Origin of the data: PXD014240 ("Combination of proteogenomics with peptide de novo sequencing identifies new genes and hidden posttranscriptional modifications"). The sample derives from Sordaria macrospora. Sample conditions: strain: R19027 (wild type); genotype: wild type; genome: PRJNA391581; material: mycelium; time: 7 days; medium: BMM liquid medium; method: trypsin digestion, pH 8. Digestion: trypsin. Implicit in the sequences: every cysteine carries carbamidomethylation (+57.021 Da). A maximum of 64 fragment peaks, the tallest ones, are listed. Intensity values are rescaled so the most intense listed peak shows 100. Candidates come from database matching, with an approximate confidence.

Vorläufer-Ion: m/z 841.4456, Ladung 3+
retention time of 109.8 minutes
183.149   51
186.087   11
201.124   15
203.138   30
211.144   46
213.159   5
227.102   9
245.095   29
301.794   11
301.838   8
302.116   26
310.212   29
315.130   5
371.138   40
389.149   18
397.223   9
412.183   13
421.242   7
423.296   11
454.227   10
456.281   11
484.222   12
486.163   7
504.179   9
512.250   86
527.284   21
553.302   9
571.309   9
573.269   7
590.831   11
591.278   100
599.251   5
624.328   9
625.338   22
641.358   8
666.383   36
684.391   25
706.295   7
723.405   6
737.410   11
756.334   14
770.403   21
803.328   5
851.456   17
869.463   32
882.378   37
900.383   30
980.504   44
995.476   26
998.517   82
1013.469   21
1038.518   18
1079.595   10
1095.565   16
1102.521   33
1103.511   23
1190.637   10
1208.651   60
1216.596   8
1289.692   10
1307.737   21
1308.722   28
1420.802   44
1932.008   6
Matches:
1) EVKDVLGQEPIVLPLWDPM[Oxidation]GSLA | confident, 99%
Modifications: oxidation on M19; Error: +0.5 ppm; Matched intensity: 71%; Cleavages seen: 9 of 22; From protein: Cysteine proteinase 1, mitochondrial (SMACR_01602, A0A8S9A574); Residues: 487-509; Protein's organism: Sordaria macrospora
Ion assignments:
591.28	y6
512.25	int PLWD
998.52	b9
1208.65	b11
183.15	int PI-CO
211.14	int PI
1420.80	b13
980.50	b9-H2O
666.38	b6-H2O
1102.52	y10
869.46	b8
203.14	y2
310.21	int PIV
245.10	int PM[Oxidation]
302.12	int PM[Oxidation]G
684.39	b6
527.28	y6-CH4SO
389.15	int PM[Oxidation]GS
1038.52	y10-CH4SO
851.46	b8-H2O
1095.57	b10
201.12	a2
756.33	int PLWDPM[Oxidation]
412.18	int GQEP
186.09	int GQ
456.28	int KDVL
423.30	int PIVL
454.23	b4-H2O
1190.64	b11-H2O
571.31	b5
227.10	int EP
553.30	b5-H2O
397.22	int PLW
573.27	y6-H2O
723.41	b7-H2O
213.16	int VL
315.13	int GQE